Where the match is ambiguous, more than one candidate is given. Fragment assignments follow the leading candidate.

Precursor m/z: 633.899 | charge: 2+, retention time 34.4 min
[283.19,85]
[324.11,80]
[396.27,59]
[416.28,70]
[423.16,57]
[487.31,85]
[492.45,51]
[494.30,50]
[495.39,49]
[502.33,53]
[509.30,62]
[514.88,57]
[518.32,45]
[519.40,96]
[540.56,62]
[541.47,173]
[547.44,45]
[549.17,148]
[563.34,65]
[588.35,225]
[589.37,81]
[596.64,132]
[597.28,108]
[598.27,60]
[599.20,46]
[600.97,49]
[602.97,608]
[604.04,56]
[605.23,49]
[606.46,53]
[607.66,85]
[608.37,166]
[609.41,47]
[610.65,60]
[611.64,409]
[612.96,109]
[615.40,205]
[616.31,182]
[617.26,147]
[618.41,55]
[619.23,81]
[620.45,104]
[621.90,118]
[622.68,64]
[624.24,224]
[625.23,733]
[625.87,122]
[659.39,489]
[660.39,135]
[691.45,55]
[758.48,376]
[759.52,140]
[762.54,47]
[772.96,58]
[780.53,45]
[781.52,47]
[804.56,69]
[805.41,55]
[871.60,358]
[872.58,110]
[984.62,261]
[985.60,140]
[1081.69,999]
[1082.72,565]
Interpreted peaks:
| m/z | ion |
|---|---|
| 1081.69 | y11 |
| 625.23 | precursor-18^2 |
| 1082.72 | y11 13C |
| 659.39 | y7 |
| 758.48 | y8 |
| 871.60 | y9 |
| 984.62 | y10 |
| 588.35 | y6 |
| 541.47 | y11^2 |
| 608.37 | b5 |
| 759.52 | y8 13C |
| 985.60 | y10 13C |
| 660.39 | y7 13C |
| 872.58 | y9 13C |
| 283.19 | b2 |
| 487.31 | y5 |
| 589.37 | y6 13C |
| 416.28 | y4 |
| 509.30 | b4 |
| 396.27 | b3 |
| 492.45 | b4-17 |
| 609.41 | b5 13C |
| 762.54 | b7-18 |
| 780.53 | b7 |
Call: (cam)-KPILVATAVAAR 85%; alternatively K(cam)PILVATAVAAR 5%
The peaks do not settle the modification site.
Explained intensity: 57%
Order taken from the database: V9-R12

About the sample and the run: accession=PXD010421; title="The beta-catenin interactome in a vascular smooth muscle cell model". The sample comes from Rattus norvegicus. Recorded for this sample: strain: A10 (ATCC CRL-1476); material: aortic vascular smooth muscle cells; medium: high glucose DMEM with 10% fetal bovine serum; treatment: rabbit serum control pull-down; extract: immunoprecipitate eluate. Peptides were generated by digestion with trypsin. Instrument: LTQ Orbitrap Elite; fragmentation: CID. Low-resolution MS/MS; allow 0.5 m/z on fragment masses.